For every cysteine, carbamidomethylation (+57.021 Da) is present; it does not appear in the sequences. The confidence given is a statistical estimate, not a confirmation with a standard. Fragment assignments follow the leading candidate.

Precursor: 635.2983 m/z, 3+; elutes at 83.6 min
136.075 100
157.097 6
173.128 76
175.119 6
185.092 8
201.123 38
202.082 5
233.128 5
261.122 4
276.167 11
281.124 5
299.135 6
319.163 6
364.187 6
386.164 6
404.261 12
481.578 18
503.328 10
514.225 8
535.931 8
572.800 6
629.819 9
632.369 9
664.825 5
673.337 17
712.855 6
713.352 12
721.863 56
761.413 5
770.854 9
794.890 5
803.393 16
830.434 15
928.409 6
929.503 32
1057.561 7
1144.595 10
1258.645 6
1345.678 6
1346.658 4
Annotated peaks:
y1	175.119
y12^2	572.800
y9	929.503
y11	1057.561
y12	1144.595
Best match: GPQNPS[Phospho]VSGAPGPTPHPAR (confidence 60%)
Measured neutral mass: 1902.873 Da

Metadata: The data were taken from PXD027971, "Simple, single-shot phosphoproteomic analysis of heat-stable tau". Organisms in this study: Macaca mulatta and Rattus norvegicus. Conditions of this sample: material: dorsolateral prefrontal cortex; time: 19.5 years of age; age group: aged, low tau phosphorylation; extract: heat-stable fraction, TiO2 phosphopeptide enrichment. Digest: trypsin. The experiment used Q Exactive as its mass spectrometer.